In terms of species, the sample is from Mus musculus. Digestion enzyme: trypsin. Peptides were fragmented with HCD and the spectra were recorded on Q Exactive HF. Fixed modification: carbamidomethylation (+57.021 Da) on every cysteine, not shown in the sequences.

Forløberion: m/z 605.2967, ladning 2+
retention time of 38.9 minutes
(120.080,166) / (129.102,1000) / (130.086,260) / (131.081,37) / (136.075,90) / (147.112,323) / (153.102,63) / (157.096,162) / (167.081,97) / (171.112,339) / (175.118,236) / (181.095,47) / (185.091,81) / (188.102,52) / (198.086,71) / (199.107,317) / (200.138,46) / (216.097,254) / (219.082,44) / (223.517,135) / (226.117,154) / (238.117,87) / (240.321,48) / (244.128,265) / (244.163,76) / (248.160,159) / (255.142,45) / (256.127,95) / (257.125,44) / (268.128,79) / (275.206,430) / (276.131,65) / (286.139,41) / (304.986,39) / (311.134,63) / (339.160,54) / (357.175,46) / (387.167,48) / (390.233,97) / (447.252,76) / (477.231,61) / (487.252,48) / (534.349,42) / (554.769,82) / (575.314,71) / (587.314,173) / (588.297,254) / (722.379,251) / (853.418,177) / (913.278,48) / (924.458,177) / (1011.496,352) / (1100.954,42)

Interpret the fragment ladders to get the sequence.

Precursor record: m/z 605.2967 | charge 2+ | neutral mass 1208.579 Da.

y series, C-terminal residue first, counted from water plus a proton (19.018):
y1 147.112: +128.094 = K
y2 248.160: +101.048 = T
y4 447.252: +199.092 = a gap that could be A + Q
y5 575.314: +128.062 = Q
y6 722.379: +147.065 = F
y7 853.418: +131.039 = M
y8 924.458: +71.040 = A
y9 1011.496: +87.038 = S
Remaining mass between the last y ion and MH+: 198.09 = a gap that could be P + T

b ladder, read from the N-terminal end, beginning with a proton (1.007):
b2 199.107: +198.100 = a gap that could be P + T
b3 286.139: +87.032 = S
b4 357.175: +71.036 = A

These singly charged ions give only part of the sequence: <gap 198.100>SAMFQ<gap 199.092>TK.

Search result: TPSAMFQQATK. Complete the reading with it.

TP accounts for the 198.100 gap (calc. 198.100).
QA accounts for the 199.092 gap (calc. 199.096).
The whole peptide comes to 1208.586 Da, against 1208.579 measured.

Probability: 0.99
Labelled peaks: {"imm(F)": 120.080, "y1-H2O": 129.102, "y1-NH3": 130.086, "y1": 147.112, "a2": 171.112, "b2-H2O": 181.095, "b2": 199.107, "int PSA-H2O": 238.117, "y2": 248.160, "int PSA": 256.127, "b3-H2O": 268.128, "b3": 286.139, "b4-H2O": 339.160, "b4": 357.175, "int PSAM": 387.167, "y4": 447.252, "y10++": 554.769, "y5": 575.314, "y6": 722.379, "y7": 853.418, "y8": 924.458, "y9": 1011.496}